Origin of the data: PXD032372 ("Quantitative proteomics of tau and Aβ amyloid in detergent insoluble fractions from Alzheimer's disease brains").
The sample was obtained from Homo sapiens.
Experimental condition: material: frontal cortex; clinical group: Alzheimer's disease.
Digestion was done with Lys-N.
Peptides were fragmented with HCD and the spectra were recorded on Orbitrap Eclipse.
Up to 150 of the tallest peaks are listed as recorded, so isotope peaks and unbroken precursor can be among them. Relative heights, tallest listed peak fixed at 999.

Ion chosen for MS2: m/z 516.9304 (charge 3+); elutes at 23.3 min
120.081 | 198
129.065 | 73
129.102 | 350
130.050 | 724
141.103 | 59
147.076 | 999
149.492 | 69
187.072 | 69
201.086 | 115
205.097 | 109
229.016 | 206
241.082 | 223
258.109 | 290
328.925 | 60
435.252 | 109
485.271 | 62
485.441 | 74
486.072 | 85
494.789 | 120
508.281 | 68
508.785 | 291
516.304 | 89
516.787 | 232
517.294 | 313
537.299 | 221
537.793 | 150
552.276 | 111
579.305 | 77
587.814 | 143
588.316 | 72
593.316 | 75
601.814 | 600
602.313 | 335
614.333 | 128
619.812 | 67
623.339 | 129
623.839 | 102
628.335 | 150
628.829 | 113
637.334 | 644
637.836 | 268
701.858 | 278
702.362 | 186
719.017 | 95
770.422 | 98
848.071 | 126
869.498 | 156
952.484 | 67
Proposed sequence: KRKQNDVFGEAEQ
Certainty: high, 99%
Monoisotopic mass: 1547.7692 Da | Error: +0.1 ppm | Cleavages seen: 7 of 12 | Protein's organism: Homo sapiens
Interpreted peaks:
y1 +Q 147.076
b6 770.422
b7 +V 869.498
b7(2+) 435.252
b8(2+) +F 508.785
b9(2+) +G 537.299
b10(2+) +E 601.814
b11(2+) +A 637.334
b12(2+) +E 701.858
y1-H2O 129.065
y1-NH3 130.050
y2-H2O 258.109
b11-H2O(2+) 628.335
GE internal 187.072
EA internal 201.086
FG internal 205.097
immonium F 120.081
b10(2+) 13C 602.313
b11(2+) 13C 637.836
b12(2+) 13C 702.362